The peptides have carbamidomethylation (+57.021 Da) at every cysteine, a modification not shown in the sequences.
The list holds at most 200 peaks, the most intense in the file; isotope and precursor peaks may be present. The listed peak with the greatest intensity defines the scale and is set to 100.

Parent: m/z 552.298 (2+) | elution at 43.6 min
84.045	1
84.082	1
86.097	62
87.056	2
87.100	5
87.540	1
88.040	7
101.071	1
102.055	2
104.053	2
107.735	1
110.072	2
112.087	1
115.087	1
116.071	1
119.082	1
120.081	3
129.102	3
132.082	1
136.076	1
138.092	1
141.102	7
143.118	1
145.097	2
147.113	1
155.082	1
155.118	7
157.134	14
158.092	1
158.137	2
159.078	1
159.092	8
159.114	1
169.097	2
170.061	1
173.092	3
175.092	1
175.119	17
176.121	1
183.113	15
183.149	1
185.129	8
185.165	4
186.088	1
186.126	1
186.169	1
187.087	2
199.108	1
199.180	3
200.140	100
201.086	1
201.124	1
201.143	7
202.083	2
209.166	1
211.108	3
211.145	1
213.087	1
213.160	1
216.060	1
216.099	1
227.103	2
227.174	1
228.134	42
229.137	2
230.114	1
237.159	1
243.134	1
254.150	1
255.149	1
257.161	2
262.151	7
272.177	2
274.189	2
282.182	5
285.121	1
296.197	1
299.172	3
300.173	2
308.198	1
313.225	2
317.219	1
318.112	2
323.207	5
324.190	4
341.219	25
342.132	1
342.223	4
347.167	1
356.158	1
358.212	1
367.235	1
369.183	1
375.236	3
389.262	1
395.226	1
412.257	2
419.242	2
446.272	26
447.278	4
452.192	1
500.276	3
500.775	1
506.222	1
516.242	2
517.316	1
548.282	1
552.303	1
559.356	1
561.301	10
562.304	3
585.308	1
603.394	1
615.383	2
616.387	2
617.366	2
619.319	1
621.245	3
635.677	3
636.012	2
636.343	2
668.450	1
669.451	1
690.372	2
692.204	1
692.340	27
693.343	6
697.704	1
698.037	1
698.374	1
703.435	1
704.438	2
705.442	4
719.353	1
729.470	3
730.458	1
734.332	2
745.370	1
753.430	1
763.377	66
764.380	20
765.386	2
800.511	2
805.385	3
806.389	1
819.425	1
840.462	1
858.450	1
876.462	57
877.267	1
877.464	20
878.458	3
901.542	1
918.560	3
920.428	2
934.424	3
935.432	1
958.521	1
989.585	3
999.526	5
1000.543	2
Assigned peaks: 175.119 -> y1 +R | 274.189 -> y2 +V | 375.236 -> y3 +T | 446.272 -> y4 +A | 561.301 -> y5 +D | 692.340 -> y6 +M | 763.377 -> y7 +A | 876.462 -> y8 +L | 228.134 -> b2 +NL | 341.219 -> b3 +L | 412.257 -> b4 +A | 158.092 -> y1-NH3 | 257.161 -> y2-NH3 | 358.212 -> y3-NH3 | 745.370 -> y7-H2O | 858.450 -> y8-H2O | 211.108 -> b2-NH3 | 323.207 -> b3-H2O | 324.190 -> b3-NH3 | 395.226 -> b4-NH3 | 87.056 -> a1 | 200.140 -> a2 | 313.225 -> a3 | 145.097 -> int. AT-CO | 155.082 -> int. AT-H2O | 157.134 -> int. LA-CO | 173.092 -> int. AT | 183.113 -> int. TV-H2O | 185.129 -> int. LA | 199.180 -> int. LL-CO | 201.124 -> int. TV | 227.174 -> int. LL | 318.112 -> int. AMD | 86.097 -> L/I immonium | 88.040 -> D immonium | 104.053 -> M immonium | 112.087 -> R-NH3 immonium | 87.100 -> L/I immonium isotope | 158.137 -> int. LA-CO isotope | 176.121 -> y1 isotope | 201.143 -> a2 isotope | 229.137 -> b2 isotope | 342.223 -> b3 isotope | 447.278 -> y4 isotope | 562.304 -> y5 isotope | 693.343 -> y6 isotope | 764.380 -> y7 isotope | 765.386 -> y7 2nd isotope | 877.464 -> y8 isotope
Sequence: NLLAMDATVR, probability 0.99
Monoisotopic mass: 1102.5805 Da
Cleavages seen: 8 of 9
Protein match: Tellurium resistance protein (FRAAL4477, Q0RHB2)
Protein positions: 354-363
Species: Frankia alni
Neutral mass: 1102.581 Da
Order not shown by the fragments: N1-L2

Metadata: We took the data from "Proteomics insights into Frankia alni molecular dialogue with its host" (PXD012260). The sample material stems from Frankia alni ACN14a. Sample conditions: strain: ACN14a. Protease used: trypsin. Measurements were performed with Q Exactive as the instrument.